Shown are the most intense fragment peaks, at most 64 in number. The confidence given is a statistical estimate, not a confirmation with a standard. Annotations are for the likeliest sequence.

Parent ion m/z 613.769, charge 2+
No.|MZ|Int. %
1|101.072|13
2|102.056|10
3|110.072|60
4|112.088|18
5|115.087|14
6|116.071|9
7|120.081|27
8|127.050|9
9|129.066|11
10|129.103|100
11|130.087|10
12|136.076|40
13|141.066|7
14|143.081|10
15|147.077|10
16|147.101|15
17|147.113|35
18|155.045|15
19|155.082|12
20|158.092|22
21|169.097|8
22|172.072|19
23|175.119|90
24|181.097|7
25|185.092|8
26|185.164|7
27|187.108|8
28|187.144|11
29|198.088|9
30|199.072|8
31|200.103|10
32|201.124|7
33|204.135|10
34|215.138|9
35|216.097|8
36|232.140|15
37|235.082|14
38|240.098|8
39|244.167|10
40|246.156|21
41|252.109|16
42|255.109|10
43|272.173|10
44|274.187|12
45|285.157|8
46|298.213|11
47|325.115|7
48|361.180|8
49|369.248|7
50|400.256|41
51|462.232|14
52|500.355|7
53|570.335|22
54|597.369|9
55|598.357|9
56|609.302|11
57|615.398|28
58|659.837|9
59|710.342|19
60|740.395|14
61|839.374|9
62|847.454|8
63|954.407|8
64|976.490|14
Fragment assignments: 175.119 -> y1; 232.140 -> y2; 361.180 -> y3; 462.232 -> y4; 609.302 -> y5; 710.342 -> y6; 839.374 -> y7; 954.407 -> y8; 172.072 -> b2; 158.092 -> y1-NH3; 155.045 -> b2-NH3; 255.109 -> b3-H2O; 102.056 -> E immonium; 112.088 -> R-NH3 immonium; 120.081 -> F immonium
Leading candidate: GNTDETFTEGR - very strong
Modifications: none; Explained intensity: 28%; Bonds covered: 9 of 10; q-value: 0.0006; Observed mass: 1225.523 Da

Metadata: Protease: trypsin. MS instrument: Q Exactive Plus | fragmentation: HCD.